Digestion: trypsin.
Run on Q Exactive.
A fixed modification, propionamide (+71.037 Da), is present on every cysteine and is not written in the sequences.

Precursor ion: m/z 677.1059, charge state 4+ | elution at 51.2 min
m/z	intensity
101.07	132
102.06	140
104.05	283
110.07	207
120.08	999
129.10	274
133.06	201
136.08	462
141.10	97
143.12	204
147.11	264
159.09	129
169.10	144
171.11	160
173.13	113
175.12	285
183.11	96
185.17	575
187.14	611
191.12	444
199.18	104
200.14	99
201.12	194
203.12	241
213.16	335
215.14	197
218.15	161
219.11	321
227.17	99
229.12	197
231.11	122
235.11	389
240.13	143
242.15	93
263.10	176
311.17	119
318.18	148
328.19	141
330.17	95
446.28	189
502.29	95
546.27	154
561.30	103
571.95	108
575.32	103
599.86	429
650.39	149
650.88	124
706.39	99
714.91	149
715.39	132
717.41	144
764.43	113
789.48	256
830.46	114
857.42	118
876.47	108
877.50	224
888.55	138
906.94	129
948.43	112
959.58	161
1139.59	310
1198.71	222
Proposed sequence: AFDESIEVGVMVETPAAAVIAHHLAK
Certainty: highly likely, 90%
Calculated monoisotopic mass: 2704.3894 Da | Precursor mass error: +1.9 ppm | Share of listed intensity explained: 42% | Bonds covered: 10 of 25 | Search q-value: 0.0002 | Order not fixed by the main ion series: A1-F2, D3-G9, V10-V12, P15-A17, I20-L24
Annotation:
  120.08 imm(F)
  191.12 a2+
  599.86 y12++
  219.11 b2+
  104.05 imm(M)
  129.10 y1-H2O+
  147.11 y1+
  789.48 y7+
  1198.71 y12+
  110.07 imm(H)
  201.12 y2-NH3+
  959.58 y9+
  218.15 y2+
  650.39 y13++
  714.91 y14++
  240.13 internal-PAA
  102.06 imm(E)
  888.55 y8+
  311.17 internal-PAAA
  948.43 b9+
  706.39 y14-NH3++
  200.14 y2-H2O+
  330.17 internal-ESI
  242.15 internal-AAV